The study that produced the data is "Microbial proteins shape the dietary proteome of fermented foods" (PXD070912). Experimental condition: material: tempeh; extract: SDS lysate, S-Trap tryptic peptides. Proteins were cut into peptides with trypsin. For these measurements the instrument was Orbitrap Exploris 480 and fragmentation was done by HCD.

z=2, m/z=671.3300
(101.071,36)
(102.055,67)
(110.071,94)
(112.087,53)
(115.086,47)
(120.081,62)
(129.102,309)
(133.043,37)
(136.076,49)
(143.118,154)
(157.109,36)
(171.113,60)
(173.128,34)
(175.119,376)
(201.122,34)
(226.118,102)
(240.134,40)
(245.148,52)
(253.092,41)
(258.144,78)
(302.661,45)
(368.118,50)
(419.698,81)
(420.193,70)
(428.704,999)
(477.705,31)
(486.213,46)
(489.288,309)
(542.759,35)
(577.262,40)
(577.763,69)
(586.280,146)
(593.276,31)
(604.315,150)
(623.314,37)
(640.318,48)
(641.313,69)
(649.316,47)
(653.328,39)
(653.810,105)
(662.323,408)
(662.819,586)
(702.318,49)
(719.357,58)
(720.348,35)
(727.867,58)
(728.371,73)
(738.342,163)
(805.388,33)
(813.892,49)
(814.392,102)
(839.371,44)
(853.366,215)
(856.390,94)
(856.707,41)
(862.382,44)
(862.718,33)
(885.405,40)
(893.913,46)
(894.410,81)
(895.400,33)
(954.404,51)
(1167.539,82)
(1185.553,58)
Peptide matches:
#1 GISIDHDDGTRR (0.99)
Modifications: none; Elemental formula: C53H88N20O21; Theoretical neutral mass: 1340.6433 Da; Share of listed intensity explained: 69%; Backbone bonds with an ion: 8 of 11; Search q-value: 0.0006; Observed mass: 1340.645 Da; Cleavage: one end was not made by the enzyme
Marked peaks:
y(7) 2+ 428.704
precursor-NH3 2+ 662.819
precursor-H2O 2+ 662.323
y(1) 175.119
y(4) 489.288
b(8) 853.366
b(7) 738.342
a(2) 143.118
y(5) 604.315
y(10) 2+ 586.280
Imm-H 110.071
b(11) 1167.539
y(7)-H2O 2+ 419.698
b(3) 258.144
y(7)-NH3 2+ 420.193
y(10)-NH3 2+ 577.763
b(2) 171.113
Imm-R-NH3 112.087
y(8)-NH3 954.404
internal-DHD 368.118
y(6)-NH3 702.318
y(8) 2+ 486.213
y(7)-NH3 839.371
internal-DH 253.092
b(3)-H2O 240.134
b(6) 623.314
y(1)-H2O 157.109
y(9) 2+ 542.759
internal-IS-CO 173.128
internal-IS 201.122
y(8)-NH3 2+ 477.705